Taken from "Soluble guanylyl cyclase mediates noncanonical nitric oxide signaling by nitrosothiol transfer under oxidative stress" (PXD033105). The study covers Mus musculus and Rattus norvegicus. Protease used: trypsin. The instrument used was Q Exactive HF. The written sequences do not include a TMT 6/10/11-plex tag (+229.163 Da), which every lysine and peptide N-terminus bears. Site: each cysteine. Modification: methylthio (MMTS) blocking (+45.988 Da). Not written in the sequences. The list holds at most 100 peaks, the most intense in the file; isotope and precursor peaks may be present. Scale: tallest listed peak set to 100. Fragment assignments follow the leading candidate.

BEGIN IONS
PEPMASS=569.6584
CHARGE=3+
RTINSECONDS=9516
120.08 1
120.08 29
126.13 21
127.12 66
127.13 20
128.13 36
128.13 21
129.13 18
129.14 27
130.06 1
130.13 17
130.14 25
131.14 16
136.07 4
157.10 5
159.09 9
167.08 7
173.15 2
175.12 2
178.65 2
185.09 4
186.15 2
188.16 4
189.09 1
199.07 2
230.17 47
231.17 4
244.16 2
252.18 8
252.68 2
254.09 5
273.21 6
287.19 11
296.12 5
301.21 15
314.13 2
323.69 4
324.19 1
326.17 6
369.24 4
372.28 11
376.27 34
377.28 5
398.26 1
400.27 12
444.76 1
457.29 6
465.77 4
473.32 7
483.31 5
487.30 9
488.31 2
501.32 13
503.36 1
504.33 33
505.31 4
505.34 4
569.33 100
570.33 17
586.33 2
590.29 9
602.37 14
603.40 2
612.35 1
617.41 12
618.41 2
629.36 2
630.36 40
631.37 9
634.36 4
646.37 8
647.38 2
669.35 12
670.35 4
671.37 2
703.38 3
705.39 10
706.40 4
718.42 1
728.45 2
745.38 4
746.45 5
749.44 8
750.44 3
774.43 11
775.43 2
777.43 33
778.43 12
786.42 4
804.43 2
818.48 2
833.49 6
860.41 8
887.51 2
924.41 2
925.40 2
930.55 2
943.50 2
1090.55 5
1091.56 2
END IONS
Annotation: y1 at 376.27, y2 at 504.33, y3 at 617.41, y4 at 746.45, y5 at 833.49, y6 at 930.55, y6(2+) at 465.77, b1 at 287.19, b2 at 400.27, b3 at 501.32, b4 at 630.36, b5 at 777.43, b8 at 1090.55, y2-17 at 487.30, y2-17(2+) at 244.16, y4-18 at 728.45, b3-18 at 483.31, b4-18 at 612.35, b7-18 at 943.50, a2 at 372.28, a3 at 473.32, a4 at 602.37, a5 at 749.44, internal PS-28 at 157.10, internal PS-18 at 167.08, internal PS at 185.09, internal PSE-18 at 296.12, internal PSE at 314.13, imm(F) at 120.08, cleaved tag at 230.17, reporter ion at 126.13, reporter ion at 127.12, reporter ion at 127.13, reporter ion at 128.13, reporter ion at 128.13, reporter ion at 129.13, reporter ion at 129.14, reporter ion at 130.13, reporter ion at 130.14, reporter ion at 131.14, cleaved tag 13C at 231.17, y1 13C at 377.28, y2-17 13C at 488.31, y2 13C at 505.34, y3 13C at 618.41, b4 13C at 631.37, a5 13C at 750.44, b5 13C at 778.43, b8 13C at 1091.56
Sequence: GLTEFPSELQK
Posterior probability: 0.99
Could also be: none found
Modified residues: only the fixed ones; Formula: C72[13C]8H129N15[15N]2O23; Explained intensity: 68%; Cleavages seen: 10 of 10; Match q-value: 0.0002; Neutral mass: 1705.953 Da